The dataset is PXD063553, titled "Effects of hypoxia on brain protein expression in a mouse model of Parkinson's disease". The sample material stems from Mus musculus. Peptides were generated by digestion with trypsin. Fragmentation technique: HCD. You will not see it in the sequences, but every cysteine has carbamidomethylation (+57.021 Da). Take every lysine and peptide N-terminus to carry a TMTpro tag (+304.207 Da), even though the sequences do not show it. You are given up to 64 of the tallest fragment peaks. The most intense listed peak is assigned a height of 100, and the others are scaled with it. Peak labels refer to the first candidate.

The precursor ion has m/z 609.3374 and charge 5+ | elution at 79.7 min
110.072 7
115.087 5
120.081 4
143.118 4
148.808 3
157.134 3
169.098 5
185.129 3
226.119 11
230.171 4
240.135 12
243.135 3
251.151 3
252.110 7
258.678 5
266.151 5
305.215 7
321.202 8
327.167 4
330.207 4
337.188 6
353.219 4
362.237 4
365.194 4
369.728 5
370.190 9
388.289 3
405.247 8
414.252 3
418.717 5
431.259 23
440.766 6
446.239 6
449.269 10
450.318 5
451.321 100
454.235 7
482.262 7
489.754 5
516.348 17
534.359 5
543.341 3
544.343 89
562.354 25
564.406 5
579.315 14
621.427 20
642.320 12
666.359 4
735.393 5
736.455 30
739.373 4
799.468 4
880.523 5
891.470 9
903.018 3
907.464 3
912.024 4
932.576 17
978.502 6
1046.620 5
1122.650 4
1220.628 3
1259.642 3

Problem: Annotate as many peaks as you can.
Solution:
451.321,y_1
564.406,y_2
621.427,y_3
736.455,y_4
932.576,y_6
1046.620,y_7
799.468,y_12^2
912.024,y_14^2
362.237,b_1
642.320,b_3
739.373,b_4
907.464,b_6
978.502,b_7
1220.628,b_9
903.018,y_14-H2O^2
431.259,b_2-H3PO4
544.343,b_3-H3PO4
880.523,b_7-H3PO4
1122.650,b_9-H3PO4
157.134,int(AL-CO)
169.098,int(PA)
185.129,int(AL)
226.119,int(PQ)
240.135,int(PAA)
243.135,int(LE)
251.151,int(IH)
252.110,int(HN)
266.151,int(PPA)
327.167,int(PQT)
337.188,int(PPAA)
353.219,int(PAAL)
365.194,int(IHN)
482.262,int(PAALE)
579.315,int(PPAALE)
110.072,imm H
305.215,tag ion

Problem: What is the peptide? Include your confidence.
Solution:
1. GS(+79.97)LPPAALEPQTTVIHNPVDGIK (prob. 99%)

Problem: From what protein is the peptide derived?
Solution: Calcium/calmodulin-dependent protein kinase type II subunit beta (Camk2b, P28652), residues 370 to 392.